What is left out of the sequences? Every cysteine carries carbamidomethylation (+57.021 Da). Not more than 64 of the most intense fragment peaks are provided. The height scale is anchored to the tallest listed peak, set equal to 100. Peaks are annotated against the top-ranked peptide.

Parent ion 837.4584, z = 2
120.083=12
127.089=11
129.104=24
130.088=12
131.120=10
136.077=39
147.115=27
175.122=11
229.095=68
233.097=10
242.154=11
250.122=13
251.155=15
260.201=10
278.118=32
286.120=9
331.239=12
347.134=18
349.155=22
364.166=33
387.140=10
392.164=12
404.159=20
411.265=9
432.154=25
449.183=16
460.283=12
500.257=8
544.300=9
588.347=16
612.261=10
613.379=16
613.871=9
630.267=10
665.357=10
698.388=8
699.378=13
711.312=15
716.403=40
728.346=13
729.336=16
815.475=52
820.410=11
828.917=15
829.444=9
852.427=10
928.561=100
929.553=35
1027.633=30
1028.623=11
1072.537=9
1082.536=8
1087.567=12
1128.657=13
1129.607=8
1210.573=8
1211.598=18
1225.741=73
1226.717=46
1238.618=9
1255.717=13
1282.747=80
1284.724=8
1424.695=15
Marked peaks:
147.115: y_1
260.201: y_2
331.239: y_3
460.283: y_4
588.347: y_5
716.403: y_6
815.475: y_7
928.561: y_8
1027.633: y_9
1225.741: y_11
613.379: y_11²⁺
1282.747: y_12
229.095: b_3
392.164: b_4
449.183: b_5
129.104: y_1-H2O
130.088: y_1-NH3
698.388: y_6-H2O
699.378: y_6-NH3
432.154: b_5-NH3
630.267: b_7-NH3
728.346: b_8-H2O
729.336: b_8-NH3
364.166: a_4
250.122: internal NY-CO
278.118: internal NY
411.265: internal PTVL
136.077: imm. Y
Ranking:
  GGNYGPTVLVQQEALK, 0.99
Mods: none
Monoisotopic mass: 1672.8784 Da
Precursor mass error: +14.2 ppm
Matched intensity: 63%
Bonds covered: 12 of 15
Protein match: Branched-chain-amino-acid aminotransferase, mitochondrial (BCAT2, O15382)
Protein's organism: Homo sapiens
Observed mass: 1672.902 Da
Specificity: one end was not made by the enzyme
Order taken from the database: G1-N3, P6-T7

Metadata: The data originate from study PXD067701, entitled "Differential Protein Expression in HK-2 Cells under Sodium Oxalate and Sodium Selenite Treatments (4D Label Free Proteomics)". The sample is from Homo sapiens. Recorded for this sample: strain: HK-2; material: cells. Proteins were digested with trypsin. Instrument: Q Exactive; fragmentation: HCD.